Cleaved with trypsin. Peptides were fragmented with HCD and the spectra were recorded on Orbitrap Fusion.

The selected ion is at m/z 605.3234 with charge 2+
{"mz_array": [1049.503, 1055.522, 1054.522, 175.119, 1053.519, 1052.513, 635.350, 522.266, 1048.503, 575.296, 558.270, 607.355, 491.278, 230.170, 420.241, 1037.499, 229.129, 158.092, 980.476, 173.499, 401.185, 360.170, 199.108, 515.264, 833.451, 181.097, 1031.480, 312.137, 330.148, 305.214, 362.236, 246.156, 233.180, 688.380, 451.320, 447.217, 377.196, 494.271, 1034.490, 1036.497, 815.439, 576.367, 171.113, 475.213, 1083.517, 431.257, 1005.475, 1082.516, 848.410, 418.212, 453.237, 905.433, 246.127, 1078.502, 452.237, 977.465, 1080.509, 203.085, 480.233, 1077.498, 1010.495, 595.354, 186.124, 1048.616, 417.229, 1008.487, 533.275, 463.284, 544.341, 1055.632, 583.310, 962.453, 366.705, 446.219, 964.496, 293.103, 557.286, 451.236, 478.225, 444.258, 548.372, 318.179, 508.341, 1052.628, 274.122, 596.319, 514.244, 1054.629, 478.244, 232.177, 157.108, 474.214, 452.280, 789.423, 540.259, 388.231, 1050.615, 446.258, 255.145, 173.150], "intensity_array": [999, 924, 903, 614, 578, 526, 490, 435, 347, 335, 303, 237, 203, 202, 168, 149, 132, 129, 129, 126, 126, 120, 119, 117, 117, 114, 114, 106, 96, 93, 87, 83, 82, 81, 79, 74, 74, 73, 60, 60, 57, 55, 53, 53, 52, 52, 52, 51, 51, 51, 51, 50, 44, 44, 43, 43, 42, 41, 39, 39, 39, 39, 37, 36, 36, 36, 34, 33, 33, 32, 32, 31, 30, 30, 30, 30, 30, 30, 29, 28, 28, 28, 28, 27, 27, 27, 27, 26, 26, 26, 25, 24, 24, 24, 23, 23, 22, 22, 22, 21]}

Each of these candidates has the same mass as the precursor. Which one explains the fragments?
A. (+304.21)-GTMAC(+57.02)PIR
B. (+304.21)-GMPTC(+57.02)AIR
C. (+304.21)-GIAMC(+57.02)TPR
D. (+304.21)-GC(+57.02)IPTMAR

(+304.21)-GC(+57.02)IPTMAR, option D.

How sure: 99%
Explained peaks:
175.119,y1
246.156,y2
377.196,y3
478.244,y4
575.296,y5
688.380,y6
848.410,y7
362.236,b1
522.266,b2
635.350,b3
833.451,b5
964.496,b6
157.108,y1-H2O
158.092,y1-NH3
229.129,y2-NH3
360.170,y3-NH3
557.286,y5-H2O
558.270,y5-NH3
815.439,b5-H2O
494.271,a2
607.355,a3
596.319,parent-H2O(2+)
312.137,int PTM-H2O
330.148,int PTM
401.185,int PTMA
305.214,intact tag